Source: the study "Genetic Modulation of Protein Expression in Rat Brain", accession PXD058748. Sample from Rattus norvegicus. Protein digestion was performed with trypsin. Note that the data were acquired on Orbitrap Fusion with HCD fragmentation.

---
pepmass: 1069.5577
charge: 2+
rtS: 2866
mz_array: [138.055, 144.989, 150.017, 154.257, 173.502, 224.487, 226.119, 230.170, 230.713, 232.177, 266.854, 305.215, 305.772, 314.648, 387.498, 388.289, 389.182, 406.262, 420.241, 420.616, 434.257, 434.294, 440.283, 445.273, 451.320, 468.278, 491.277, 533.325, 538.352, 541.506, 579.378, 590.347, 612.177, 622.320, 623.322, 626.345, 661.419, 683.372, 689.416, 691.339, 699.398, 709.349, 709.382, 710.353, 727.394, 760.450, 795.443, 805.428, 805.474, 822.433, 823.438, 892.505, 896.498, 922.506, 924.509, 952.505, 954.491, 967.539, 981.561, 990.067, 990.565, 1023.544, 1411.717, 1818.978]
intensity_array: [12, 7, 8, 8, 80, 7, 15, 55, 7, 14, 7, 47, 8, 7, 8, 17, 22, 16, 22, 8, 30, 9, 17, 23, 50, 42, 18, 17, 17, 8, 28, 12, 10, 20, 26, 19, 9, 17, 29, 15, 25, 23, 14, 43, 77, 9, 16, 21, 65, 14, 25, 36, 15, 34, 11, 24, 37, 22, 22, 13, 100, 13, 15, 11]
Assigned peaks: y1+ +K[+304.2071] (451.320), y2+ +Q (579.378), y4+ +PE (805.474), y5+ +S (892.505), y6+ +M (1023.544), y9+ +PQY (1411.717), b1+ +[+304.2071]-Y (468.278), b3+ +TG (626.345), b4+ +T (727.394), b6+ +PQ (952.505), y1-NH3+ (434.294), b4-H2O+ (709.382), a1+ (440.283), a4+ (699.398), a6+ (924.509), internal PQY (389.182), tag ion (305.215)
Rank 1: [+304.2071]-YTGTPQYMSPEQK[+304.2071]
Probability: 99%
Formula: C83[13C]14H150N18[15N]4O29S
Monoisotopic mass: 2137.1011 Da
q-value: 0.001
Protein match: Interferon-induced, double-stranded RNA-activated protein kinase (Eif2ak2, Q63184)
Species: Rattus norvegicus
Precursor neutral mass: 2137.101 Da
Residues the ladder does not order: T2-G3, P5-Q6, P10-E11